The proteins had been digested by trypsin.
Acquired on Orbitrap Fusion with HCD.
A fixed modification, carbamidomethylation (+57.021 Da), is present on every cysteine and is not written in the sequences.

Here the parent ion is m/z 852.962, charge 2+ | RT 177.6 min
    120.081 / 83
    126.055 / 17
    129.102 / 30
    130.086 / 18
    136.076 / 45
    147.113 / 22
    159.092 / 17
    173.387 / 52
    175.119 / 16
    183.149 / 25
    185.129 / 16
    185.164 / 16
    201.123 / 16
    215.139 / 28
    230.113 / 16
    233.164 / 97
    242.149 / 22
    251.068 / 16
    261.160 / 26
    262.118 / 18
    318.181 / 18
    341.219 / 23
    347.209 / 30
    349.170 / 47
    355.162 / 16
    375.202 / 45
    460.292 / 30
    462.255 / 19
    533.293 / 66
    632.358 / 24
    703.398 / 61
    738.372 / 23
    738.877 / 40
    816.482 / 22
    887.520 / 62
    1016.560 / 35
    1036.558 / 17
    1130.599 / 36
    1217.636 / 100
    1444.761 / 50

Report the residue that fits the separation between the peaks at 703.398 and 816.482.
A residue mass of 113.084, that of leucine or isoleucine (L/I), matches the observed gap of 113.084.

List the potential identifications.
LFGGISNEAIAVALSDK - 0.99

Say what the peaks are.
y(1)	147.113
y(3)	349.170
y(4)	462.255
y(5)	533.293
y(6)	632.358
y(7)	703.398
y(8)	816.482
y(9)	887.520
y(10)	1016.560
y(11)	1130.599
y(12)	1217.636
y(15)	1444.761
b(2)	261.160
b(3)	318.181
b(4)	375.202
y(1)-H2O	129.102
y(1)-NH3	130.086
a(2)	233.164
a(4)	347.209
int. AI	185.129
int. IS	201.123
int. AVA	242.149
int. FGG	262.118
imm F	120.081

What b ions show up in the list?
b2, b3 and b4.

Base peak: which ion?
It is y(12) at m/z 1217.636: the last 12 residues (SNEAIAVALSDK), charge 1+.

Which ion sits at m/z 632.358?
mz=632.358; ion=y(6); description=the last 6 residues (VALSDK), charge 1+

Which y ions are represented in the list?
y1, y3, y4, y5, y6, y7, y8, y9, y10, y11, y12 and y15.